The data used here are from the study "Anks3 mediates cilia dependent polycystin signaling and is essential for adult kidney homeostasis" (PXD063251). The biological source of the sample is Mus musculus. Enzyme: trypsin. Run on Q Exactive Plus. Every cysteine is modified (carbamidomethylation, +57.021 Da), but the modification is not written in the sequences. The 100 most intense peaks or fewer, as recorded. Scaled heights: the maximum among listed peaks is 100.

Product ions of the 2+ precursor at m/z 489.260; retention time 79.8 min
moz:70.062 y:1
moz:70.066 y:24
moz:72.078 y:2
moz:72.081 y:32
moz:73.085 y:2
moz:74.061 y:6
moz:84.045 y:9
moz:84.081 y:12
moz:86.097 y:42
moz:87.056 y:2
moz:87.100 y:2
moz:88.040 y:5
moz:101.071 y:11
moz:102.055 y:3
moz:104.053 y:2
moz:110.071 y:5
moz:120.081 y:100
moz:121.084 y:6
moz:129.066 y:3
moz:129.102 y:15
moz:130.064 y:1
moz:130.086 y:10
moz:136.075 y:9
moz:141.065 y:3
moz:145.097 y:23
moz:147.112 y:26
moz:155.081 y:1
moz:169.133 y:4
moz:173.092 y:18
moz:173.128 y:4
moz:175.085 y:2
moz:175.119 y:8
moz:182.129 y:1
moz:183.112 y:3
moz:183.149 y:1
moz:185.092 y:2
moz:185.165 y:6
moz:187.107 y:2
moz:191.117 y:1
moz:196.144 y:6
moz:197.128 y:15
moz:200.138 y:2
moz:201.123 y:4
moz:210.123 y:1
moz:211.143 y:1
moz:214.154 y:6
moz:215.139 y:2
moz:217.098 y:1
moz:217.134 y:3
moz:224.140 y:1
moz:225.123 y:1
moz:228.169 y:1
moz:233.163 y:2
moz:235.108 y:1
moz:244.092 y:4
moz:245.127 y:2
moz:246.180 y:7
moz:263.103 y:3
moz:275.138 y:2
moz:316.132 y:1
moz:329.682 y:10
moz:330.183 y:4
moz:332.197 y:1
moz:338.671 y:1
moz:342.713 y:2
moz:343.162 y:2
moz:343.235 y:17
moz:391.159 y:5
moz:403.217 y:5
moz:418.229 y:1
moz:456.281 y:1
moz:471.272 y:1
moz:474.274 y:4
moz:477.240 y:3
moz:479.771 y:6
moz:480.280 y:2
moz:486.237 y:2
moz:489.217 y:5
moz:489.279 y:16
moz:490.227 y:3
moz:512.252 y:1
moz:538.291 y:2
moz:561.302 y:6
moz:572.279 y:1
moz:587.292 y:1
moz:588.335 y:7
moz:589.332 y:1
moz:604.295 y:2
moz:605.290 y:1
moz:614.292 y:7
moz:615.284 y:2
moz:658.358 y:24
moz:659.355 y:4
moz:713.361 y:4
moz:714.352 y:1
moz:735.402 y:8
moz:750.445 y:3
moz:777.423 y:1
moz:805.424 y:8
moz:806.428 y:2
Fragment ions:
70.066: imm(P)
72.081: imm(V)
73.085: imm(V) 13C
74.061: a1+
84.081: imm(K-NH3)
104.053: imm(M)
120.081: imm(F)
121.084: imm(F) 13C
129.102: y1-H2O+
130.086: y1-NH3+
145.097: a2+
147.112: y1+
155.081: b2-H2O+
169.133: internal PV-CO
173.092: b2+
185.092: internal PS
197.128: internal PV
217.134: internal FP-CO
228.169: y2-H2O+
245.127: internal FP
246.180: y2+
316.132: internal PSM
329.682: y6++
330.183: y6++ 13C
343.235: y3+
403.217: y7++
474.274: y4+
486.237: b5-H2O+
512.252: internal PSMPV
561.302: y5+
658.358: y6+
805.424: y7+
806.428: y7+ 13C
Likeliest peptide: TAFPSMPVK
Confidence: near certain, 99%
PTMs: none
Chemical formula: C45H72N10O12S
Calculated monoisotopic mass: 976.5052 Da
Share of listed intensity explained: 60%
Bonds covered: 7 of 8
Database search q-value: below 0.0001
Organism: Mus musculus
Order not fixed by the main ion series: T1-A2